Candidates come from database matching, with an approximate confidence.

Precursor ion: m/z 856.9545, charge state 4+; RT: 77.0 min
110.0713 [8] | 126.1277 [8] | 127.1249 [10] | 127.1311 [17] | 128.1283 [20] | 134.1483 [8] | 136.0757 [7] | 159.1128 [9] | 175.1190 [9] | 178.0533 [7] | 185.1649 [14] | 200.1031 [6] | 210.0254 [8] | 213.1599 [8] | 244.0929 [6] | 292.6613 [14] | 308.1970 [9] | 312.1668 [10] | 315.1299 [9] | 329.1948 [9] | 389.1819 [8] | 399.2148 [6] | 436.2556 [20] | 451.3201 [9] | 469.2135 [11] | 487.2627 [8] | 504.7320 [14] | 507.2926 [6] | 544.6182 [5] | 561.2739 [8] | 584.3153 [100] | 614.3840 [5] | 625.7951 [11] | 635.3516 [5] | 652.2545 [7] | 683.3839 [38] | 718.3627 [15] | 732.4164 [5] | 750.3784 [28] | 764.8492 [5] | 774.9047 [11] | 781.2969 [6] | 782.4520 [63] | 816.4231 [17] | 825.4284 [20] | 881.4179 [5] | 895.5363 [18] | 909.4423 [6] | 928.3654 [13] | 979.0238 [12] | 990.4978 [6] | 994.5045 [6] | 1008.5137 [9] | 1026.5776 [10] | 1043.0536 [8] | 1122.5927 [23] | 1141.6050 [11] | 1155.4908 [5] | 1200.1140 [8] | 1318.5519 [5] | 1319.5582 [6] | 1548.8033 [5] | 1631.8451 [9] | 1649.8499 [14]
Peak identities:
| m/z | ion |
|---|---|
| 175.1190 | y1 |
| 329.1948 | y3 |
| 487.2627 | y5 |
| 584.3153 | y6 |
| 292.6613 | y6²⁺ |
| 683.3839 | y7 |
| 782.4520 | y8 |
| 895.5363 | y9 |
| 1026.5776 | y10 |
| 1141.6050 | y11 |
| 213.1599 | b2 |
| 1122.5927 | b11 |
| 718.3627 | b14²⁺ |
| 1548.8033 | b15 |
| 774.9047 | b15²⁺ |
| 1649.8499 | b16 |
| 825.4284 | b16²⁺ |
| 979.0238 | b19²⁺ |
| 1043.0536 | b20²⁺ |
| 1200.1140 | b23²⁺ |
| 312.1668 | y3-NH3 |
| 732.4164 | b7-H2O |
| 1631.8451 | b16-H2O |
| 816.4231 | b16-H2O²⁺ |
| 185.1649 | a2 |
| 200.1031 | QA internal |
| 244.0929 | QD internal |
| 308.1970 | PPI internal |
| 315.1299 | AQD internal |
| 436.2556 | PPIQ internal |
| 507.2926 | PPIQA internal |
| 635.3516 | PPIQAQ internal |
| 110.0713 | Imm-H |
Shortlist:
#1 VLSANKHGLSDPSEITPPIQAQDMIVVPSAPGR - confident, 99%
Molecular formula: C149H246N42O48S
Calculated mass: 3423.7820 Da
Precursor error: +2.0 ppm
Bond coverage: 16 of 32
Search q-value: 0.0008
Taxon: Mus musculus
Measured neutral mass: 3423.789 Da
Residues the ladder does not order: V1-L2, S3-D11, P12-E14, P17-I19, A21-Q22, S29-A30, P31-G32

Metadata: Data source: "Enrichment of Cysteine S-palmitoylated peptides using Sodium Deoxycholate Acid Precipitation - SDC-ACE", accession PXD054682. The study's record names Acyrthosiphon pisum and Mus musculus. Recorded for this sample: material: tissue membrane protein fraction (pooled TMT mix of six tissues); tmt channels: kidney, heart, brain, liver, brown adipose tissue, white adipose tissue (2 replicates each), tissue mixture; extract: SDC-ACE enriched de-palmitoylated peptides; method: TMTpro labelling, high pH RP fractionation, Orbitrap Exploris 480, HCD; fraction: high pH fraction 02. enzyme=trypsin. Fragmentation = HCD.